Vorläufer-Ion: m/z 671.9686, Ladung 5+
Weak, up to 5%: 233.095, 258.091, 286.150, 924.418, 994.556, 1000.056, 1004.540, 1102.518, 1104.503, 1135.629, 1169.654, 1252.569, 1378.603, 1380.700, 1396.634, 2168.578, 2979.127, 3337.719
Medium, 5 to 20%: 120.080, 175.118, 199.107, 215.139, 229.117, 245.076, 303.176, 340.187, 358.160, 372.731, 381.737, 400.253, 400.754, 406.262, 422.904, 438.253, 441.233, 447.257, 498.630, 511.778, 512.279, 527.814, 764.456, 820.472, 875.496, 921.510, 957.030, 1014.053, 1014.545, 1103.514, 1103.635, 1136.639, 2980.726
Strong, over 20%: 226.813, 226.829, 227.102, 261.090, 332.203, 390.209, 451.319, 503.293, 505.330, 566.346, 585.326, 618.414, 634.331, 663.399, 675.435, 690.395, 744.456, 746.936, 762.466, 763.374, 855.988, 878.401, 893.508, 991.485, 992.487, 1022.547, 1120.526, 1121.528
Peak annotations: 120.080 (imm F) | 332.203 (y3²⁺) | 340.187 (int PEI) | 441.233 (int PEIT) | 451.319 (y1) | 527.814 (b4²⁺) | 566.346 (y2) | 585.326 (b5²⁺) | 663.399 (y3) | 690.395 (b7²⁺) | 746.936 (b8²⁺) | 820.472 (b9²⁺) | 855.988 (b10²⁺) | 921.510 (b11²⁺) | 957.030 (b12²⁺) | 1014.053 (b13²⁺) | 1103.635 (y7) | 1169.654 (b5)
Sequence: (tmtpro)-DMAK(tmtpro)DPIIFAMANPEPEITPDK(tmtpro)
Confidence: very strong, 99%
Modifications: a TMTpro tag on the N-terminus, a TMTpro tag on K4 and a TMTpro tag on K22
Theoretical neutral mass: 3354.8025 Da
Cleavages seen: 13 of 21
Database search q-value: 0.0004
Neutral mass: 3354.807 Da
Probable co-eluting peptide: (tmtpro)-TVLGSMELDEMLSQR (3+), giving 175.118 (y1) | 303.176 (y2) | 390.209 (y3) | 503.293 (y4) | 505.330 (b2) | 618.414 (b3) | 634.331 (y5) | 675.435 (b4) | 762.466 (b5) | 763.374 (y6) | 878.401 (y7) | 893.508 (b6) | 991.485 (y8) | 1022.547 (b7) | 1120.526 (y9) | 1135.629 (b8)

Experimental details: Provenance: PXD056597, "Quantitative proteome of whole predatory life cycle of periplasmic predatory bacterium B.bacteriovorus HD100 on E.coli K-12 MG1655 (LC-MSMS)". The sample comes from Bdellovibrio bacteriovorus HD100. Peptides were produced with trypsin as the protease. Which instrument? Orbitrap Fusion Lumos.